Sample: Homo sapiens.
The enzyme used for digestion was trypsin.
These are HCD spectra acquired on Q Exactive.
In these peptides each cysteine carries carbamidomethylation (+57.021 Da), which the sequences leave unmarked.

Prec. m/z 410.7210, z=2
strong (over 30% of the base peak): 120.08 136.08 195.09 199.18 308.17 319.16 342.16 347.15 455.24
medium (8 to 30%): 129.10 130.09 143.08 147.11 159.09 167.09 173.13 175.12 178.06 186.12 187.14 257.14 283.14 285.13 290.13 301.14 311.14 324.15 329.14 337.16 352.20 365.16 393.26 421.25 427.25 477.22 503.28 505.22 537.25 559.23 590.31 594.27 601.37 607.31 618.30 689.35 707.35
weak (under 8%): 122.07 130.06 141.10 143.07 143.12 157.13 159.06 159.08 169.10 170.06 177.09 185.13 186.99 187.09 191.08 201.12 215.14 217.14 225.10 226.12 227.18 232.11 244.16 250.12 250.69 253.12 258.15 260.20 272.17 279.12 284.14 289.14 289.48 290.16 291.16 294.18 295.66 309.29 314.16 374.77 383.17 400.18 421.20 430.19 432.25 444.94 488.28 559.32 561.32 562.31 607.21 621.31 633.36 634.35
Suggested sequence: IIGHFYA
Confidence: 0.65
Fragment matches: y2 at 253.12; y3 at 400.18; y4 at 537.25; y5 at 594.27; y6 at 707.35; b2 at 227.18; b4 at 421.25; a2 at 199.18; a4 at 393.26; imm(F) at 120.08; imm(Y) at 136.08